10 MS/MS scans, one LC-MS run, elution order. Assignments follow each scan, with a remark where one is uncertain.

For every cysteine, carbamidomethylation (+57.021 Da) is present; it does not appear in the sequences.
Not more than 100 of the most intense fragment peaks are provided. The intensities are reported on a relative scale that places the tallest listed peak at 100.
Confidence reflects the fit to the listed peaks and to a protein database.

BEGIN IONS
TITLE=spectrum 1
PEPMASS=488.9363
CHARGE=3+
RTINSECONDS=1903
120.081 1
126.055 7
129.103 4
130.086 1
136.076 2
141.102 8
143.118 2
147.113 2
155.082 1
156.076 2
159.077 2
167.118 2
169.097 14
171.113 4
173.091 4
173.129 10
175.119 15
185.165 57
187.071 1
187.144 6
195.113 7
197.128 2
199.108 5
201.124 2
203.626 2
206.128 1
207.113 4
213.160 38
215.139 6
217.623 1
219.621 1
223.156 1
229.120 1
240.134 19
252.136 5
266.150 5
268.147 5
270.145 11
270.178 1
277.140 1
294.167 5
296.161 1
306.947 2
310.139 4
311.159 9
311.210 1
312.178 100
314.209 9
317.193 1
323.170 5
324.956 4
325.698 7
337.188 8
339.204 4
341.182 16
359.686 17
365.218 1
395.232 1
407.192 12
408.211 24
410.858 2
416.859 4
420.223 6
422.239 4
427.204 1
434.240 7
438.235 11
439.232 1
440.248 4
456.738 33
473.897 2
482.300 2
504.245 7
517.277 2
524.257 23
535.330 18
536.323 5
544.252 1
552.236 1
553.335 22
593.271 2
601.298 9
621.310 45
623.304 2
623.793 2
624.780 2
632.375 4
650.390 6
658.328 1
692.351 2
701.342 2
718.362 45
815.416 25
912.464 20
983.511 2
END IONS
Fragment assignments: 175.119 (y1 +R), 312.178 (y2 +H), 427.204 (y3 +D), 524.257 (y4 +P), 621.310 (y5 +P), 311.159 (y5++), 718.362 (y6 +P), 359.686 (y6++), 815.416 (y7 +P), 408.211 (y7++), 912.464 (y8 +P), 456.738 (y8++), 983.511 (y9 +A), 213.160 (b2 +VI), 314.209 (b3 +T), 482.300 (b5 +PA), 553.335 (b6 +A), 650.390 (b7 +P), 294.167 (y2-H2O), 701.342 (y6-NH3), 535.330 (b6-H2O), 632.375 (b7-H2O), 185.165 (a2), 141.102 (internal-PA-CO), 167.118 (internal-PP-CO), 169.097 (internal-PA), 171.113 (internal-TP-CO), 187.144 (internal-IT-CO), 195.113 (internal-PP), 197.128 (internal-IT-H2O), 199.108 (internal-TP), 215.139 (internal-IT), 240.134 (internal-PAA), 252.136 (internal-TPA-H2O), 266.150 (internal-APP), 270.145 (internal-TPA), 310.139 (internal-PPD), 337.188 (internal-PAAP), 341.182 (internal-TPAA), 407.192 (internal-PPPD), 434.240 (internal-PAAPP), 504.245 (internal-PPPPD), 544.252 (internal-PPPDH), 601.298 (internal-PPPPPD)
Rank 1: VITPAAPPPPPDHR, confident
Modified residues: none | Chemical formula: C67H105N19O18 | Theoretical neutral mass: 1463.7885 Da | Error: -1.0 ppm | Intensity explained: 83% | Bonds covered: 11 of 13 | Order not fixed by the main ion series: V1-I2, P4-A5

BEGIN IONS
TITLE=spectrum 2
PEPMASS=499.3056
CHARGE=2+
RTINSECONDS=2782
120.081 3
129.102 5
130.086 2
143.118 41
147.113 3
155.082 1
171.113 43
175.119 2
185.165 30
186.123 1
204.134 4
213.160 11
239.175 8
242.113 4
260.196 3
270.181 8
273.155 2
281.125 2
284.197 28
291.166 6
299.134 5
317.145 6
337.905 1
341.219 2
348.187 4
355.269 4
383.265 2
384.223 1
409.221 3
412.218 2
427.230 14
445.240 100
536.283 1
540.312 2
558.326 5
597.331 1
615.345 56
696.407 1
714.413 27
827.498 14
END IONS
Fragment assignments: 147.113 (y1 +K), 204.134 (y2 +G), 291.166 (y3 +S), 348.187 (y4 +G), 445.240 (y5 +P), 558.326 (y6 +L), 615.345 (y7 +G), 714.413 (y8 +V), 827.498 (y9 +L), 171.113 (b2 +AV), 284.197 (b3 +L), 383.265 (b4 +V), 129.102 (y1-H2O), 130.086 (y1-NH3), 186.123 (y2-H2O), 273.155 (y3-H2O), 427.230 (y5-H2O), 540.312 (y6-H2O), 597.331 (y7-H2O), 696.407 (y8-H2O), 143.118 (a2), 355.269 (a4), 155.082 (internal-PG), 185.165 (internal-VL-CO), 213.160 (internal-VL), 242.113 (internal-PGS), 270.181 (internal-LVG), 299.134 (internal-PGSG)
Rank 1: AVLVGLPGSGK, confident
Modified residues: none | Chemical formula: C45H80N12O13 | Theoretical neutral mass: 996.5968 Da | Error: -0.1 ppm | Intensity explained: 92% | Bonds covered: 9 of 10 | Order not fixed by the main ion series: A1-V2

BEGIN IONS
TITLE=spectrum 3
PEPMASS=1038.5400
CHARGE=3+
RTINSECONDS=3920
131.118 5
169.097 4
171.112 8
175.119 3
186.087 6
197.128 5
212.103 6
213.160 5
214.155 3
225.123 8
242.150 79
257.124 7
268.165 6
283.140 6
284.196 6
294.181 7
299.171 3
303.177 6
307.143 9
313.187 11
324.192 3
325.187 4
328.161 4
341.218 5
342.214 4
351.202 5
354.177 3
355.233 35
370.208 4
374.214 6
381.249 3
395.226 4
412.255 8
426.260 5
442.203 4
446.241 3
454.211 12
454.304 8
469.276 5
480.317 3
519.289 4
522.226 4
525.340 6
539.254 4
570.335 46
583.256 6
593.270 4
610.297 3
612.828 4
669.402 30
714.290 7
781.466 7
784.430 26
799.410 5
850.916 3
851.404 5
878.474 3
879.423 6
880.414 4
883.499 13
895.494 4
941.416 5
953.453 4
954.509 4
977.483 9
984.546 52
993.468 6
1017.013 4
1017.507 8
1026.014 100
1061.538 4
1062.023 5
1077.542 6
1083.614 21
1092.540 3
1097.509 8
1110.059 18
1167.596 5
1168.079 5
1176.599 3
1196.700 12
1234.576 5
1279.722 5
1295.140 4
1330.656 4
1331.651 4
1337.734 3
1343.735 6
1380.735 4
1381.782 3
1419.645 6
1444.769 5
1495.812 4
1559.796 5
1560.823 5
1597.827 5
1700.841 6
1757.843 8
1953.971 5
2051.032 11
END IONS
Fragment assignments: 307.143 (y2 +CK), 454.211 (y3 +F), 583.256 (y4 +E), 714.290 (y5 +M), 941.416 (y7 +NI), 1097.509 (y9 +GV), 1234.576 (y10 +H), 1419.645 (y12 +GQ), 1700.841 (y15 +PAL), 850.916 (y15++), 1757.843 (y16 +G), 879.423 (y16++), 1953.971 (y18 +PV), 977.483 (y18++), 2051.032 (y19 +P), 1026.014 (y19++), 1061.538 (y20++ +A), 1110.059 (y21++ +P), 1295.140 (y25++), 242.150 (b2 +LQ), 355.233 (b3 +I), 454.304 (b4 +V), 525.340 (b5 +A), 781.466 (b8 +GQA), 895.494 (b9 +N), 1017.013 (y19-H2O++), 1017.507 (y19-NH3++), 225.123 (b2-NH3), 878.474 (b9-NH3), 214.155 (a2), 169.097 (internal-PA), 171.112 (internal-VA), 186.087 (internal-GQ), 197.128 (internal-PV), 212.103 (internal-NP), 213.160 (internal-IV), 257.124 (internal-AGQ), 283.140 (internal-ANP), 284.196 (internal-IVA), 294.181 (internal-PPV), 299.171 (internal-LGQ), 325.187 (internal-VGPA), 328.161 (internal-AGQA), 341.218 (internal-QIV), 351.202 (internal-PPVG), 354.177 (internal-ANPA), 370.208 (internal-ALGQ), 412.255 (internal-QIVA), 519.289 (internal-PAPPVG), 851.404 (y15++ isotope), 1062.023 (y20++ isotope)
Rank 1: LQIVAGQANPAPPVGPALGQHGVNIMEFCK, confident
Modified residues: only the fixed ones | Chemical formula: C138H221N39O39S2 | Theoretical neutral mass: 3112.5950 Da | Error: +1.0 ppm | Intensity explained: 57% | Bonds covered: 19 of 29 | Order not fixed by the main ion series: L1-Q2, G6-A8, P13-V14, P16-L18, G19-Q20, G22-V23, N24-I25, C29-K30

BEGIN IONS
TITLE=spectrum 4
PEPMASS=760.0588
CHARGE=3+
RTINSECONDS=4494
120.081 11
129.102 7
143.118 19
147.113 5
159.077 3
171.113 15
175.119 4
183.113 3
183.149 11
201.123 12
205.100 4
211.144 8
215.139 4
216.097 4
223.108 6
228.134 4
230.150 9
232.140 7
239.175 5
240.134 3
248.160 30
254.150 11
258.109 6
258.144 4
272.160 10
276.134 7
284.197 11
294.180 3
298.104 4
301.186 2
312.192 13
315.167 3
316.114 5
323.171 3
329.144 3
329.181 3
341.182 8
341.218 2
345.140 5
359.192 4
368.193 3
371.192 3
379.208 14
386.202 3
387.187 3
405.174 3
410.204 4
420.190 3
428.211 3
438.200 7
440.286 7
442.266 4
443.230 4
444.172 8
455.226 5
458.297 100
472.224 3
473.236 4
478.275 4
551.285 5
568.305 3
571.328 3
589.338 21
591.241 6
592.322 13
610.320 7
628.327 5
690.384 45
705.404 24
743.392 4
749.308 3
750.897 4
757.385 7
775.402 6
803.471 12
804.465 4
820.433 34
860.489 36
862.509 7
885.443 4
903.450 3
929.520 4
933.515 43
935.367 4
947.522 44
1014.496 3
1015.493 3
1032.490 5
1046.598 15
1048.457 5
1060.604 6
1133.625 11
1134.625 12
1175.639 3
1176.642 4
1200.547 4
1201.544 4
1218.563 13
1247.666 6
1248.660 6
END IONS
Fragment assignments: 147.113 (y1 +K), 248.160 (y2 +T), 458.297 (y4 +PI), 589.338 (y5 +M), 690.384 (y6 +T), 803.471 (y7 +I), 860.489 (y8 +G), 947.522 (y9 +S), 1060.604 (y10 +I), 1175.639 (y11 +D), 171.113 (b2 +GL), 284.197 (b3 +I), 341.218 (b4 +G), 442.266 (b5 +T), 628.327 (b7 +DA), 775.402 (b8 +F), 903.450 (b9 +Q), 1032.490 (b10 +E), 1218.563 (b12 +AD), 129.102 (y1-H2O), 230.150 (y2-H2O), 440.286 (y4-H2O), 571.328 (y5-H2O), 929.520 (y9-H2O), 610.320 (b7-H2O), 757.385 (b8-H2O), 885.443 (b9-H2O), 1014.496 (b10-H2O), 1200.547 (b12-H2O), 1201.544 (b12-NH3), 143.118 (a2), 159.077 (internal-GT), 183.113 (internal-IS-H2O), 183.149 (internal-PI-CO), 201.123 (internal-IS), 211.144 (internal-PI), 215.139 (internal-IT), 240.134 (internal-ISG-H2O), 254.150 (internal-IGT-H2O), 258.109 (internal-QE), 258.144 (internal-ISG), 272.160 (internal-IGT), 276.134 (internal-FQ), 294.180 (internal-PIT-H2O), 298.104 (internal-EAD-H2O), 312.192 (internal-PIT), 316.114 (internal-EAD), 329.144 (internal-QEA), 345.140 (internal-GTDA), 359.192 (internal-SGIT), 387.187 (internal-IGTD), 405.174 (internal-FQE), 443.230 (internal-ITMP), 444.172 (internal-QEAD), 120.081 (imm(F)), 804.465 (y7 isotope), 1015.493 (b10-H2O isotope), 1176.642 (y11 isotope)
Rank 1: GLIGTDAFQEADISGITMPITK, confident
Modified residues: none | Chemical formula: C100H164N24O34S | Theoretical neutral mass: 2277.1562 Da | Error: -0.7 ppm | Intensity explained: 66% | Bonds covered: 18 of 21 | Order not fixed by the main ion series: G1-L2, D6-A7, P19-I20

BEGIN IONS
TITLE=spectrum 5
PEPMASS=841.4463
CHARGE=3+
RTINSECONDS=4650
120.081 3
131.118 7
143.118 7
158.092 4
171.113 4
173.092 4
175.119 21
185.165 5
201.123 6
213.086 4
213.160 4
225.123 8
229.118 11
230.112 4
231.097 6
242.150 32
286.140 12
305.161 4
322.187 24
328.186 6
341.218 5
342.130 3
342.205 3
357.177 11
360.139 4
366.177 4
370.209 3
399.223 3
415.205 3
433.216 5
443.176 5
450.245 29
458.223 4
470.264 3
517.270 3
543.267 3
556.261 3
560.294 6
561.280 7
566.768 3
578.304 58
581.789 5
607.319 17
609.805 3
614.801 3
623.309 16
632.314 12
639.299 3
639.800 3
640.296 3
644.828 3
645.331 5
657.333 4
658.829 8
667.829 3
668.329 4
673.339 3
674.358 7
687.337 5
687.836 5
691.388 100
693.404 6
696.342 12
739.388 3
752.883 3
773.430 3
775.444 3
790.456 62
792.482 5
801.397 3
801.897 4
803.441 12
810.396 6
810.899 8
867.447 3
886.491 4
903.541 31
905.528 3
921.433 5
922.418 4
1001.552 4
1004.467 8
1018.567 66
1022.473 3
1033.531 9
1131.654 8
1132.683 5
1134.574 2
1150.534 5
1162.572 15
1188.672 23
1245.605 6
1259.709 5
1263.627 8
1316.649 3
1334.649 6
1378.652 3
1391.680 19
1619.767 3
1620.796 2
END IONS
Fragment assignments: 175.119 (y1 +R), 322.187 (y2 +F), 450.245 (y3 +Q), 578.304 (y4 +Q), 691.388 (y5 +L), 790.456 (y6 +V), 903.541 (y7 +L), 1018.567 (y8 +D), 1131.654 (y9 +I), 1188.672 (y10 +G), 1259.709 (y11 +A), 242.150 (b2 +LQ), 341.218 (b3 +V), 470.264 (b4 +E), 607.319 (b5 +H), 803.441 (b7 +PV), 1033.531 (b9 +TE), 517.270 (b9++), 1162.572 (b10 +E), 581.789 (b10++), 1263.627 (b11 +T), 632.314 (b11++), 1334.649 (b12 +A), 667.829 (b12++), 1391.680 (b13 +G), 696.342 (b13++), 752.883 (b14++ +I), 810.396 (b15++ +D), 158.092 (y1-NH3), 305.161 (y2-NH3), 433.216 (y3-NH3), 560.294 (y4-H2O), 561.280 (y4-NH3), 674.358 (y5-NH3), 773.430 (y6-NH3), 225.123 (b2-NH3), 1245.605 (b11-H2O), 623.309 (b11-H2O++), 1316.649 (b12-H2O), 658.829 (b12-H2O++), 687.836 (b13-NH3++), 801.397 (b15-H2O++), 775.444 (a7), 1134.574 (a10), 143.118 (internal-GI-CO), 171.113 (internal-GI), 173.092 (internal-TA), 185.165 (internal-LV-CO), 201.123 (internal-VT), 213.086 (internal-TE-H2O), 213.160 (internal-LV), 229.118 (internal-VE), 230.112 (internal-TAG), 231.097 (internal-TE), 286.140 (internal-GID), 328.186 (internal-DLV), 342.130 (internal-TEE-H2O), 342.205 (internal-IDL), 357.177 (internal-QVE), 360.139 (internal-TEE), 366.177 (internal-VEH), 370.209 (internal-LQQ), 399.223 (internal-GIDL), 556.261 (internal-PVTEE), 120.081 (imm(F)), 668.329 (b12++ isotope), 801.897 (b15-H2O++ isotope), 810.899 (b15++ isotope)
Rank 1: LQVEHPVTEETAGIDLVLQQFR, confident
Modified residues: none | Chemical formula: C112H180N30O36 | Theoretical neutral mass: 2521.3177 Da | Error: -0.2 ppm | Intensity explained: 87% | Bonds covered: 18 of 21 | Order not fixed by the main ion series: L1-Q2, P6-V7, T8-E9

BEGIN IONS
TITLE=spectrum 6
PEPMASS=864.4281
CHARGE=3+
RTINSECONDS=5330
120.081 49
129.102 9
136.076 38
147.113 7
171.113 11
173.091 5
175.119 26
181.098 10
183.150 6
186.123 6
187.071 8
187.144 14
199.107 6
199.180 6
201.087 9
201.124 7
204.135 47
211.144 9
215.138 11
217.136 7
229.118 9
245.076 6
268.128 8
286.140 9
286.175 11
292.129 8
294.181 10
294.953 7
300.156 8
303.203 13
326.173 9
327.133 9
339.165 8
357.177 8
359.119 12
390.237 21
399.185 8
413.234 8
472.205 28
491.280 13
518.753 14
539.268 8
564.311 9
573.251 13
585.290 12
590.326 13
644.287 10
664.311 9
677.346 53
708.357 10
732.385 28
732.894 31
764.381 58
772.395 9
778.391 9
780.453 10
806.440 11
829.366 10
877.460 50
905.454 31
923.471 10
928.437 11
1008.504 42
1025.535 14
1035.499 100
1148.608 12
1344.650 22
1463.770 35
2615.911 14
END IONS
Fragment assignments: 147.113 (y1 +K), 204.135 (y2 +G), 303.203 (y3 +V), 390.237 (y4 +S), 491.280 (y5 +T), 677.346 (y7 +GE), 764.381 (y8 +S), 877.460 (y9 +L), 1008.504 (y10 +M), 201.087 (b2 +AE), 573.251 (b6), 644.287 (b7 +A), 829.366 (b9 +NA), 928.437 (b10 +V), 129.102 (y1-H2O), 186.123 (y2-H2O), 286.175 (y3-NH3), 173.091 (a2), 286.140 (internal-DVA), 300.156 (internal-DAL), 357.177 (internal-LDGA), 359.119 (internal-DGAD)
Rank 1: AEASDVANAVLDGADALMLSGETSVGK, fairly confident
Modified residues: none | Chemical formula: C107H179N29O43S | Theoretical neutral mass: 2590.2432 Da | Error: +7.4 ppm | Intensity explained: 36% | Bonds covered: 14 of 26 | Order not fixed by the main ion series: A1-E2, A3-V6, N8-A9, L11-L17, G21-E22

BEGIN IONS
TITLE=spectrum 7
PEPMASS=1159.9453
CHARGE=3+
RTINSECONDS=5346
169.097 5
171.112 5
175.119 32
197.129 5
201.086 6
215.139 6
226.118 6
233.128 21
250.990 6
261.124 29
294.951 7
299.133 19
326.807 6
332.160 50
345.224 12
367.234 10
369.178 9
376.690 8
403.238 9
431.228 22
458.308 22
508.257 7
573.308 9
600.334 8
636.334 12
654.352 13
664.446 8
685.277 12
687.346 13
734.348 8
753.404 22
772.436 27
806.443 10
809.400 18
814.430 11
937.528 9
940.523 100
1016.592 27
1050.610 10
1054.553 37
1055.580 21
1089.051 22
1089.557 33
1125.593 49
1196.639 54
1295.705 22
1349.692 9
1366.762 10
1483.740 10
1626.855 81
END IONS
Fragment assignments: 175.119 (y1 +R), 345.224 (y3 +GI), 458.308 (y4 +L), 772.436 (y7 +AQD), 940.523 (y9 +PA), 1054.553 (y10 +N), 1125.593 (y11 +A), 1196.639 (y12 +A), 1295.705 (y13 +V), 1366.762 (y14 +A), 1626.855 (y16 +PY), 171.112 (b2 +LG), 654.352 (b7), 753.404 (b8 +V), 937.528 (b10 +AL), 1050.610 (b11 +I), 1349.692 (y14-NH3), 369.178 (b4-H2O), 636.334 (b7-H2O), 806.443 (b9-H2O), 169.097 (internal-PA), 197.129 (internal-VP), 201.086 (internal-AE), 233.128 (internal-PY-CO), 261.124 (internal-PY), 332.160 (internal-PYA), 367.234 (internal-PAVV), 431.228 (internal-VPYA), 573.308 (internal-PYAVAA)
Rank 1: LGSEPAVVALIAEGESQTVPYAVAANPAAQDLGIR, fairly confident
Modified residues: none | Chemical formula: C153H249N41O51 | Theoretical neutral mass: 3476.8151 Da | Error: -0.3 ppm | Intensity explained: 73% | Bonds covered: 16 of 34 | Order not fixed by the main ion series: L1-G2, S3-V7, A9-L10, A12-V19, P20-Y21, P27-A28, A29-D31, G33-I34

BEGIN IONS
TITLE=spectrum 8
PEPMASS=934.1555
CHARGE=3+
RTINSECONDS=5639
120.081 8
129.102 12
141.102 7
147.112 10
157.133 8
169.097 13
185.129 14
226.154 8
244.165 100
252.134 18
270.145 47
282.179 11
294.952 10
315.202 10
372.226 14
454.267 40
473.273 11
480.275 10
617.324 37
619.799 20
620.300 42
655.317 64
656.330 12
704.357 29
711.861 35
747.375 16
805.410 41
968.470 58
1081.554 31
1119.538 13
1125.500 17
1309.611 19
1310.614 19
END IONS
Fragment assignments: 147.112 (y1 +K), 244.165 (y2 +P), 315.202 (y3 +A), 372.226 (y4 +G), 473.273 (y5 +T), 617.324 (y7 +GS), 704.357 (y8 +S), 805.410 (y9 +T), 968.470 (y10 +Y), 1081.554 (y11 +I), 185.129 (b2 +AL), 282.179 (b3 +P), 454.267 (b5 +AT), 1309.611 (b14), 129.102 (y1-H2O), 226.154 (y2-H2O), 157.133 (a2), 141.102 (internal-PA-CO), 169.097 (internal-PA), 252.134 (internal-PAT-H2O), 270.145 (internal-PAT), 480.275 (internal-PATPI), 1310.614 (b14 isotope)
Rank 1: ALPATPIADSADDALALLIYTSGSTGAPK, confident
Modified residues: none | Chemical formula: C124H202N30O43 | Theoretical neutral mass: 2799.4542 Da | Error: -3.4 ppm | Intensity explained: 71% | Bonds covered: 14 of 28 | Order not fixed by the main ion series: A1-L2, A4-T5, P6-A14, L15-L18, G23-S24

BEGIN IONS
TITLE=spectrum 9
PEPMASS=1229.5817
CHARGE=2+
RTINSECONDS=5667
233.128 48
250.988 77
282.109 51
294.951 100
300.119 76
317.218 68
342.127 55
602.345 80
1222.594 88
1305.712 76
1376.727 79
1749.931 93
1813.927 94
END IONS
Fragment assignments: 317.218 (y3 +GIK), 602.345 (y6 +GLD), 1222.594 (y12), 1813.927 (y17), 300.119 (b3 +SPD), 1376.727 (y14-CH4SO), 1749.931 (y17-CH4SO), 282.109 (b3-H2O)
Rank 1: SPDSSGNPYLAFSAMLM[+15.9949]AGLDGIK, doubtful; SPDSSGNPYLAFSAM[+15.9949]LMAGLDGIK, doubtful
The peaks do not settle the modification site.

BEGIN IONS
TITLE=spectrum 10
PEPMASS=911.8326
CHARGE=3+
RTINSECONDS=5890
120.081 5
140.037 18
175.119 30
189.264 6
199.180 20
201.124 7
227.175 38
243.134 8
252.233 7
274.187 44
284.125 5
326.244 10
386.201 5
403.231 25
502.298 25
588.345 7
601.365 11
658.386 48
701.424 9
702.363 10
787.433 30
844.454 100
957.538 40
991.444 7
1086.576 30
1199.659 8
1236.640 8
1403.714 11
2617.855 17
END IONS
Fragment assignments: 175.119 (y1 +R), 274.187 (y2 +V), 403.231 (y3 +E), 502.298 (y4 +V), 601.365 (y5 +V), 658.386 (y6 +G), 787.433 (y7 +E), 844.454 (y8 +G), 957.538 (y9 +I), 1086.576 (y10 +E), 1199.659 (y11 +L), 227.175 (b2 +IL), 326.244 (b3 +V), 588.345 (b5 +FD), 701.424 (b6 +L), 386.201 (y3-NH3), 1403.714 (b14-H2O), 199.180 (a2), 201.124 (internal-SL), 243.134 (internal-LE), 120.081 (imm(F))
Rank 1: ILVFDLGGGTFDVSLLEIGEGVVEVR, confident
Modified residues: none | Chemical formula: C125H201N29O39 | Theoretical neutral mass: 2732.4636 Da | Error: +4.5 ppm | Intensity explained: 87% | Bonds covered: 15 of 25 | Order not fixed by the main ion series: F4-D5, G7-L15

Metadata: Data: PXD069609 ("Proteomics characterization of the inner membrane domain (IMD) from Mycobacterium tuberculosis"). Taxon: Mycobacterium tuberculosis TBR27. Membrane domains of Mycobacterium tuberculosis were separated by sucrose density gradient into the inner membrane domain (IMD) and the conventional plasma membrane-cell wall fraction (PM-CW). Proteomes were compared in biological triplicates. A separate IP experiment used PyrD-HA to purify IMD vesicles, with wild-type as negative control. Membrane fractions pelleted, SDS-PAGE short run, in-gel trypsin digestion; nanoLC on C18 column, 150 min gradient, Q Exactive DDA, HCD. The sample: material: inner membrane domain fraction; medium: Middlebrook 7H9 with OADC. Proteins were subjected to digestion with trypsin. Source instrument: Q Exactive.